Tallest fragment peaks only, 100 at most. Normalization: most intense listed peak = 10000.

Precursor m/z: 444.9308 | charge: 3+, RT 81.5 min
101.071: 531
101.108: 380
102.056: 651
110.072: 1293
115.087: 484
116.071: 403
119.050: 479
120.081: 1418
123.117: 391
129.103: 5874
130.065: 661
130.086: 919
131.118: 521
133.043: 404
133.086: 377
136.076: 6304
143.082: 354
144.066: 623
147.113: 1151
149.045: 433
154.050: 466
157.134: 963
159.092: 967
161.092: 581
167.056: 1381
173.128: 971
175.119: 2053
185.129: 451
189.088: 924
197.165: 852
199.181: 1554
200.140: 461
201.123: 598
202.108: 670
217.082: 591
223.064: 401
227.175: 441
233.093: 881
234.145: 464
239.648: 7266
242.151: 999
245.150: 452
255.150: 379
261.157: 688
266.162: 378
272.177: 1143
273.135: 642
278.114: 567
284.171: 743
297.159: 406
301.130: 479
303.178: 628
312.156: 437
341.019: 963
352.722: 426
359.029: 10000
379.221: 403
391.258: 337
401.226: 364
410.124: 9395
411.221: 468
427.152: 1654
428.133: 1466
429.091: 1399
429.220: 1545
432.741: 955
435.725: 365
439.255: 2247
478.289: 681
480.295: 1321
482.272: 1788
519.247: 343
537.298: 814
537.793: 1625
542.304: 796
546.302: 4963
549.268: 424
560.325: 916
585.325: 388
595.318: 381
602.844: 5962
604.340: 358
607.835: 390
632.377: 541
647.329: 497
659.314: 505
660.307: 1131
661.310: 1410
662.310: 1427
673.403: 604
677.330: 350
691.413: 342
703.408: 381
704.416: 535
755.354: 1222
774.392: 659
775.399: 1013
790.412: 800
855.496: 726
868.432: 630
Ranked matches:
1. KLQVSLADFRR, 99%
PTMs: none | Molecular formula: C59H101N19O16 | Calculated mass: 1331.7674 Da | Intensity explained: 27% | Bonds covered: 7 of 10 | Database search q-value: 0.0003 | Protein match: Pescadillo homolog (NOP7, P53261) | Taxon: Saccharomyces cerevisiae | Observed mass: 1331.771 Da | Stretches of unproven order: S5-A7, F9-R10
Fragment ions:
ion	m/z
immonium Q	101.071
a1	101.108
immonium F	120.081
y1	175.119
y3^2+	239.648
y4^2+	297.159
y7^2+	432.741
precursor-17^3+	439.255
y3	478.289
y8^2+	482.272
y9-18^2+	537.298
y9-17^2+	537.793
y9^2+	546.302
y10^2+	602.844
y5-17	647.329
b8	855.496

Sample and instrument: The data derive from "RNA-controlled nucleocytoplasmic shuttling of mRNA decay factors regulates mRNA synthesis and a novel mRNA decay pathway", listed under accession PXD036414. Sample origin: Saccharomyces cerevisiae. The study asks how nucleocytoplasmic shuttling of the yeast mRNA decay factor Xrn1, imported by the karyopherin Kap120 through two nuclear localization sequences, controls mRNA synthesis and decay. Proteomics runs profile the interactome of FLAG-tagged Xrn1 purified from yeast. Sample details: treatment: anti-FLAG pull-down (bait Xrn1-FLAG); extract: SDS-PAGE in-gel tryptic digest. The digesting enzyme was trypsin. Instrument: Q Exactive; fragmentation: HCD.